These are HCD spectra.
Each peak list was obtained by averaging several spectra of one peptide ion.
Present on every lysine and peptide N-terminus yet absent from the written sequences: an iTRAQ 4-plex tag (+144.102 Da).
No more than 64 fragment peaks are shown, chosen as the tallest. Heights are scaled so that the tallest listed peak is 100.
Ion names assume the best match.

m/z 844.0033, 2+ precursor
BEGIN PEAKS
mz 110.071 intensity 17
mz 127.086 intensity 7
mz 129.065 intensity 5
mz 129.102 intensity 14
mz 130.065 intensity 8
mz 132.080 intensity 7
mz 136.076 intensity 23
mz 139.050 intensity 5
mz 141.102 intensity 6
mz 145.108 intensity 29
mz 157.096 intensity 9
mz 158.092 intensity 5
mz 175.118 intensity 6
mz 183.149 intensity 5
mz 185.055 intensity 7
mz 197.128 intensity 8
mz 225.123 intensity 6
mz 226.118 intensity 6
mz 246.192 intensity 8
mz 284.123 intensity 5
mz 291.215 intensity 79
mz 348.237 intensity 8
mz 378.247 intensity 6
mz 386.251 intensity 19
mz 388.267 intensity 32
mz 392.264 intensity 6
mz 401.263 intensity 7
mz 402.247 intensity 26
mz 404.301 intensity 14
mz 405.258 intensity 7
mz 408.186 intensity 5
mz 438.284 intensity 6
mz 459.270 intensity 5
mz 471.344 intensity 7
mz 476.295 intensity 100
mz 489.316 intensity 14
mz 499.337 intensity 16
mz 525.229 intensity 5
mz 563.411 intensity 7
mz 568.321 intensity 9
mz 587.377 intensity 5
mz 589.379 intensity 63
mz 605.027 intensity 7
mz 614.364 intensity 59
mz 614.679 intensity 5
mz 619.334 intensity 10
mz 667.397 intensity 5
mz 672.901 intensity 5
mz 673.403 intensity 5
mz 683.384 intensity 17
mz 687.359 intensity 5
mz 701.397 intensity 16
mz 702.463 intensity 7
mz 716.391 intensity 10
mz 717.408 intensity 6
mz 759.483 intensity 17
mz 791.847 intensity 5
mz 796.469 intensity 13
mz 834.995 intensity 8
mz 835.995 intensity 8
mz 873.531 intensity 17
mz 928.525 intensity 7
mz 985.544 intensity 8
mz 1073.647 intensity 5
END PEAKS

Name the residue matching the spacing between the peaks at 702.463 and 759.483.
Gap: 57.020 | Match: glycine (G) | Residue mass: 57.021

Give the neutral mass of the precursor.
Neutral mass: 1685.992 Da; formula: (m/z − 1.00728) × 2.

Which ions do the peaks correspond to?
145.108 [tag ion], 291.215 [y1], 386.251 [b2], 401.263 [y2-H2O], 402.247 [y2-NH3], 459.270 [y3-NH3], 471.344 [a3], 476.295 [y3], 499.337 [b3], 589.379 [y4], 614.364 [b4], 673.403 [a5], 683.384 [b5-H2O], 701.397 [b5], 702.463 [y5], 759.483 [y6], 796.469 [b6-H2O], 834.995 [prec-H2O²⁺], 873.531 [y7], 928.525 [b7], 985.544 [b8], 1073.647 [y9]

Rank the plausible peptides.
IQIDSINGIIGQK
Reliability: confident, 99%

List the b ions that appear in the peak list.
b2, b3, b4, b5, b7 and b8.

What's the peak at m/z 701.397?
The annotation at m/z 701.397 is b5, which stands for the first 5 residues (IQIDS), charge 1+.